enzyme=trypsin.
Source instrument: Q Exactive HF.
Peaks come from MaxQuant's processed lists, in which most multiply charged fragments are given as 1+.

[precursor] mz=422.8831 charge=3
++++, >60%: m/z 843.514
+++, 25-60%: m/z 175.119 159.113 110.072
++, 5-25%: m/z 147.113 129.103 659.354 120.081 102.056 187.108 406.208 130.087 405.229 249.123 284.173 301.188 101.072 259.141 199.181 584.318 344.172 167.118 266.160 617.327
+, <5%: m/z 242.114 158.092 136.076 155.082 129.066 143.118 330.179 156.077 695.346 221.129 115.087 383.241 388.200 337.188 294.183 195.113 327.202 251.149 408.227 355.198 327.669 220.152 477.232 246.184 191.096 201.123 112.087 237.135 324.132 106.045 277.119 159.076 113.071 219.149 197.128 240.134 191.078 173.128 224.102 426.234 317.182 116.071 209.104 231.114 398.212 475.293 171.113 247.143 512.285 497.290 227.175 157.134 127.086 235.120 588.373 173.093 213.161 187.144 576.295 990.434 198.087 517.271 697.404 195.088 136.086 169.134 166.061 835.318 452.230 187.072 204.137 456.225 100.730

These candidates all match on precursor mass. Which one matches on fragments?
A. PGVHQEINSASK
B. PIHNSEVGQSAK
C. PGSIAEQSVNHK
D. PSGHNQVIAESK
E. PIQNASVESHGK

Option C. Tally of matched b and y ions: 2 for A, 1 for B, 9 for C, 2 for D and 2 for E.

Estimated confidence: 90%
Interpreted peaks:
m/z 110.072: imm. H
m/z 147.113: y1
m/z 129.103: y1-H2O
m/z 102.056: imm. E
m/z 130.087: y1-NH3
m/z 284.173: y2
m/z 101.072: imm. Q
m/z 584.318: y5
m/z 266.160: y2-H2O
m/z 242.114: b3
m/z 155.082: b2
m/z 695.346: y6-NH3
m/z 337.188: b4-H2O
m/z 327.202: a4
m/z 408.227: b5-H2O
m/z 355.198: b4
m/z 191.096: y3-NH3²⁺
m/z 224.102: b3-H2O
m/z 426.234: b5
m/z 398.212: y3
m/z 497.290: y4
m/z 127.086: a2
m/z 576.295: y11-H2O²⁺